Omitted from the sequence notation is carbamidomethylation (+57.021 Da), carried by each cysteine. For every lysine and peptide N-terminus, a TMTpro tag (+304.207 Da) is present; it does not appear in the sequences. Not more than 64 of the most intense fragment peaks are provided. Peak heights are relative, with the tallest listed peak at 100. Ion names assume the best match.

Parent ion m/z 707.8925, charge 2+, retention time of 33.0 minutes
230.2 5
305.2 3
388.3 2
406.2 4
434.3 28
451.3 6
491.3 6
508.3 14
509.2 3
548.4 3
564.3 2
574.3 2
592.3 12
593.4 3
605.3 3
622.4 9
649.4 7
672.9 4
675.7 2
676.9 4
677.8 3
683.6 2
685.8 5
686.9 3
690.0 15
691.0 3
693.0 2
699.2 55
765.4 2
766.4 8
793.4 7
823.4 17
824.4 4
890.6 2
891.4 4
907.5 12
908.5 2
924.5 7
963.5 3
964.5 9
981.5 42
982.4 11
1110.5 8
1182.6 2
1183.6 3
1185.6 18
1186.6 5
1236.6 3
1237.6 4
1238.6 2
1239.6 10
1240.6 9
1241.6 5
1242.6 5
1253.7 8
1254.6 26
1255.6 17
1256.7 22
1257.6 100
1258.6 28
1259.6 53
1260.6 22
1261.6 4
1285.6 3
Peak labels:
451.3 → y1 +K
508.3 → y2 +G
622.4 → y3 +N
766.4 → y5 +GS
823.4 → y6 +G
924.5 → y7 +T
981.5 → y8 +G
434.3 → b1 +E
592.3 → b3 +GT
649.4 → b4 +G
793.4 → b6 +GS
907.5 → b7 +N
964.5 → b8 +G
605.3 → y3-NH3
963.5 → y8-H2O
574.3 → b3-H2O
406.2 → a1
564.3 → a3
765.4 → a6
699.2 → p-H2O²⁺
509.2 → y2 M+1
593.4 → b3 M+1
824.4 → y6 M+1
908.5 → b7 M+1
982.4 → y8 M+1
Plausible peptides:
* EGTGGSNGK 99%
Modifications: only the fixed ones
Molecular formula: C46[13C]14H101N13[15N]4O21
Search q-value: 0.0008
Neutral mass: 1413.770 Da
Residues the ladder does not order: G5-S6

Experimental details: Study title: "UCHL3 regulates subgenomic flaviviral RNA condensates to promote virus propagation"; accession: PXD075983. The sample material stems from Homo sapiens. Experimental condition: strain: HEK293; material: streptavidin pulldown of cell lysate; extract: biotinylated proteins (BASU proximity labelling, streptavidin enrichment); mixed conditions: ZIKV sfRNA-BoxB or control RNA motif, Zika virus or mock infection. Proteins were proteolysed with trypsin. Instrument and fragmentation method: Q Exactive HF, CID. Fragments were measured at unit resolution, so match them within 0.5 m/z.